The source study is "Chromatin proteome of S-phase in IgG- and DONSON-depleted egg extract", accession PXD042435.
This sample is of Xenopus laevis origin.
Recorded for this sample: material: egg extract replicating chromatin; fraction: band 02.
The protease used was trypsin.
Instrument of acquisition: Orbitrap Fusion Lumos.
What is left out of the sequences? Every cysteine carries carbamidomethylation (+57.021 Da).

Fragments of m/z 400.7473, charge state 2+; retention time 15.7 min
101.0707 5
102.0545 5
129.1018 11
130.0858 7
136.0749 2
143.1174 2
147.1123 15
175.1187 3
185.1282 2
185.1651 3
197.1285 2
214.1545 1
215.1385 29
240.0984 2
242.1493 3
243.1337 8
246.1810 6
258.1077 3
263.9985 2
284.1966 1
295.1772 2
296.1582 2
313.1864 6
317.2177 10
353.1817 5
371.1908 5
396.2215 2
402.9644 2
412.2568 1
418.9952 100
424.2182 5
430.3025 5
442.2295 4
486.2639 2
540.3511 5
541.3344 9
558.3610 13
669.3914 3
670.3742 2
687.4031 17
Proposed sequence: LEQLAVK - very likely; alternatively IEQAIVK - long shot
Formula: C36H65N9O11; Error: -0.4 ppm; Explained intensity: 57%; Bonds covered: 6 of 6; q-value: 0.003; Observed mass: 799.480 Da; Order not shown by the fragments: none
Matched peaks under the best match: [(101.0707, "imm(Q)"), (102.0545, "imm(E)"), (129.1018, "y(1)-H2O"), (130.0858, "y(1)-NH3"), (147.1123, "y(1)"), (185.1282, "int. LA"), (214.1545, "int. QL-CO"), (215.1385, "a(2)"), (240.0984, "int. EQ-H2O"), (242.1493, "int. QL"), (243.1337, "b(2)"), (246.1810, "y(2)"), (258.1077, "int. EQ"), (284.1966, "int. LAV"), (313.1864, "int. QLA"), (317.2177, "y(3)"), (353.1817, "b(3)-H2O"), (371.1908, "b(3)"), (412.2568, "int. QLAV"), (430.3025, "y(4)"), (442.2295, "int. EQLA"), (541.3344, "y(5)-NH3"), (558.3610, "y(5)"), (669.3914, "y(6)-H2O"), (670.3742, "y(6)-NH3"), (687.4031, "y(6)")]